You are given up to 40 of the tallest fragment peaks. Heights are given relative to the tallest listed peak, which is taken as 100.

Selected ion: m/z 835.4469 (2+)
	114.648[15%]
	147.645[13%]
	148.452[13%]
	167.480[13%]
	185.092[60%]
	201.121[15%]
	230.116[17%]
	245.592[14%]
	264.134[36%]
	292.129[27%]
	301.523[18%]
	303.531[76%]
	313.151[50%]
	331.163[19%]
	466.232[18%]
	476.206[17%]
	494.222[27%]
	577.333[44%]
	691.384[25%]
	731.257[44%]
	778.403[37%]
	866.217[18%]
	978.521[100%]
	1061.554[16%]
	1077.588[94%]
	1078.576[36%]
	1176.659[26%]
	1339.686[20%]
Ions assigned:
- y5, 577.33
- y7 +SN, 778.40
- y9 +SL, 978.52
- y10 +V, 1077.59
- y11 +V, 1176.66
- b3 +TTQ, 331.16
- b4 +Y, 494.22
- b2-H2O, 185.09
- b3-H2O, 313.15
- b4-H2O, 476.21
- a4, 466.23
- int(SL), 201.12
- int(QY-CO), 264.13
- int(QY), 292.13
Peptide call: TTQYVVSLSNGPYLK
Confidence in the match: 0.99
PTMs: none
Calculated mass: 1668.8723 Da
Precursor mass error: +4.2 ppm
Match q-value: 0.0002
Taxon: Pyrococcus furiosus
Measured neutral mass: 1668.879 Da
Order taken from the database: T1-Q3, S7-L8, S9-N10, G11-K15

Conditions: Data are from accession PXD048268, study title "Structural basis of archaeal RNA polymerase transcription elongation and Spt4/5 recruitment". Derived from Pyrococcus furiosus. His-tag pulldown on MagneHis beads from lysed cells, acetone precipitation, SDS-PAGE with 23 gel slices, in-gel trypsin digestion, C18 nanoLC, Q Exactive HF DDA Top30; Mascot-merged results per lane. The proteins were cleaved with trypsin. Spectra from Q Exactive HF.